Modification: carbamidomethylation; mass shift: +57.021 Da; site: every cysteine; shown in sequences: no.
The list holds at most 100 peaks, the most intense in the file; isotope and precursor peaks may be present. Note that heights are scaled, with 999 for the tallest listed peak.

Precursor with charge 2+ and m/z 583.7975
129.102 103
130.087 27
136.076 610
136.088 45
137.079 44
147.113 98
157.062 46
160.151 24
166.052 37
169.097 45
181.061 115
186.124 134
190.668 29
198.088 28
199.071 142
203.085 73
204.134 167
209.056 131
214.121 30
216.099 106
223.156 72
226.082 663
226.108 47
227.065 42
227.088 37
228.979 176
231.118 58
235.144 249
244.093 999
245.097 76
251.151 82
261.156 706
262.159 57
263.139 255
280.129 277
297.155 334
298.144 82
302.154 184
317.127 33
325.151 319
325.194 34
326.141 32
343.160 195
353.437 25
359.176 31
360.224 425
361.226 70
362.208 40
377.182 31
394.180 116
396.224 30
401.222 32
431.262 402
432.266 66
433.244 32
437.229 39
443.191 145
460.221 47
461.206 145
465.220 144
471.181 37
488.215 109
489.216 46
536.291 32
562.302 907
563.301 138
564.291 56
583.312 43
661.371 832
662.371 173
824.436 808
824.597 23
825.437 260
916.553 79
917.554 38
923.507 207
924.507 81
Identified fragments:
- 147.11: y1
- 204.13: y2
- 261.16: y3
- 360.22: y4
- 431.26: y5
- 562.30: y6
- 661.37: y7
- 824.44: y8
- 923.51: y9
- 244.09: b2
- 343.16: b3
- 129.10: y1-H2O
- 130.09: y1-NH3
- 186.12: y2-H2O
- 226.08: b2-H2O
- 227.07: b2-NH3
- 325.15: b3-H2O
- 488.22: b4-H2O
- 216.10: a2
- 203.09: int. MA
- 231.12: int. VM
- 235.14: int. VY-CO
- 263.14: int. VY
- 302.15: int. VMA
- 359.18: int. MAVG
- 362.21: int. VYV
- 377.18: int. NVY
- 394.18: int. YVM
- 401.22: int. VMAV
- 465.22: int. YVMA
- 136.08: imm(Y)
- 137.08: imm(Y) isotope
- 227.09: b2-H2O isotope
- 245.10: b2 isotope
- 262.16: y3 isotope
- 361.23: y4 isotope
- 432.27: y5 isotope
- 489.22: b4-H2O isotope
- 563.30: y6 isotope
- 662.37: y7 isotope
- 825.44: y8 isotope
- 924.51: y9 isotope
Sequences that fit:
1) ENVYVMAVGGK	99%
Chemical formula: C51H83N13O16S
Calculated mass: 1165.5801 Da
Mass error: +0.3 ppm
Bonds covered: 9 of 10
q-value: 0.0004
Order not fixed by the main ion series: E1-N2

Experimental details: Recorded for this sample: organism: Metallosphaera javensis; material: whole cells; treatment: none (host monoculture). The protein sample was treated with trypsin for digestion. MS/MS on Orbitrap Exploris 480, fragmentation by HCD.